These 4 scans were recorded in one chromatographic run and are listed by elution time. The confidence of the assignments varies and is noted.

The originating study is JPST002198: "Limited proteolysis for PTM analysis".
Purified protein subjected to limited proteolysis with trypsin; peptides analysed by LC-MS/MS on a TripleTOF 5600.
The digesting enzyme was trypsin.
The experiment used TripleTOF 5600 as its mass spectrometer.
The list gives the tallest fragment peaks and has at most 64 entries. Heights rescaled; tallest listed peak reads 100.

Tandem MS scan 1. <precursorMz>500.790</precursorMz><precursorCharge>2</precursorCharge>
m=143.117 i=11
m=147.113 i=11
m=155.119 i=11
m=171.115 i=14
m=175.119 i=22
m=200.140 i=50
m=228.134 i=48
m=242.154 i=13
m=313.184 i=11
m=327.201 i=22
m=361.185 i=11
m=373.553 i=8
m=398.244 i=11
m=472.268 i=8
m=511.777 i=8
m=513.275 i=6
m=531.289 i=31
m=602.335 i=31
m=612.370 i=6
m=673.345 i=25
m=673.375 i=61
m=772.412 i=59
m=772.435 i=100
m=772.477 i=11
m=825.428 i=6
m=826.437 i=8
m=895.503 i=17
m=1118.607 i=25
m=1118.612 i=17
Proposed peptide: no peptide assigned

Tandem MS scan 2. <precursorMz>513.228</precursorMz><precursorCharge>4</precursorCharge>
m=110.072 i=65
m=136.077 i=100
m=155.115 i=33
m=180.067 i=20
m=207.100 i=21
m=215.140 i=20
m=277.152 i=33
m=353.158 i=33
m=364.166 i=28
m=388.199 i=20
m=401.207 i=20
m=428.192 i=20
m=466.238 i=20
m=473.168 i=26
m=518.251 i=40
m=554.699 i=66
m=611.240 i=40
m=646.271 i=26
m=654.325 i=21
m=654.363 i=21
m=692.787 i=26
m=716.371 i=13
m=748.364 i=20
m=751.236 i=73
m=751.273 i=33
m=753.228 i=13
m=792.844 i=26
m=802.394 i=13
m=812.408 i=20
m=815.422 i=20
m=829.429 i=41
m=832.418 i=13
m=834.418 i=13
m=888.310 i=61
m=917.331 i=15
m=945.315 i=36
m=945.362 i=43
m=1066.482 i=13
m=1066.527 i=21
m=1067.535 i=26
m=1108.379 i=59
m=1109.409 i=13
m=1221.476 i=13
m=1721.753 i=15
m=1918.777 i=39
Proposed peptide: no confident match

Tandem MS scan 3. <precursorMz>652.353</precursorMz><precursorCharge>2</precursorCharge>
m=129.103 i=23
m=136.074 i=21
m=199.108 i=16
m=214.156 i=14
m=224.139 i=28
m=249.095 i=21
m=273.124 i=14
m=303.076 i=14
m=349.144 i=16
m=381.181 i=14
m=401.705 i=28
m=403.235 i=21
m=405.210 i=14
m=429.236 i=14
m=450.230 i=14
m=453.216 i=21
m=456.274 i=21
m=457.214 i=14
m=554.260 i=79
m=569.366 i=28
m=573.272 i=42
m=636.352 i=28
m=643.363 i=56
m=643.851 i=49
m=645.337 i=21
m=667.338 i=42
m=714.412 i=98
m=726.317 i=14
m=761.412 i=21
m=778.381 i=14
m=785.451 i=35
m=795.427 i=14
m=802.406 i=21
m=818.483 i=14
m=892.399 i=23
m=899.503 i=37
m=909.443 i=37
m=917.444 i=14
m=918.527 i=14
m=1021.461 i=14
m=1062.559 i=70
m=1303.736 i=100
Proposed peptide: QLYNAPTIVER [very likely]
Fragment assignments: 714.412 is y6+, 1062.559 is y9+, 643.851 is precursor-NH3++, 573.272 is b5-NH3+, 899.503 is y8+, 785.451 is y7+, 224.139 is b2-H2O+, 136.074 is immonium Y, 403.235 is y3+, 214.156 is a2+, 405.210 is b3+

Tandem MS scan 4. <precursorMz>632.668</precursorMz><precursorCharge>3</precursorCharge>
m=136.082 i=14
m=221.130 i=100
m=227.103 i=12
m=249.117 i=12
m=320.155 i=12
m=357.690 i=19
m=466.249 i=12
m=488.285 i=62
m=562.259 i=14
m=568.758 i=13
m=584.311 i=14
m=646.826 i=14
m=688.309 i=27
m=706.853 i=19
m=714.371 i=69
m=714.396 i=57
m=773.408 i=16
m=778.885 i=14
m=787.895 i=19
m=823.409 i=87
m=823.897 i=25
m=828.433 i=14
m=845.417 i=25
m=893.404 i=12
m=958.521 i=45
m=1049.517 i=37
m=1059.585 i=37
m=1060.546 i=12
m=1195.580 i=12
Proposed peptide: unknown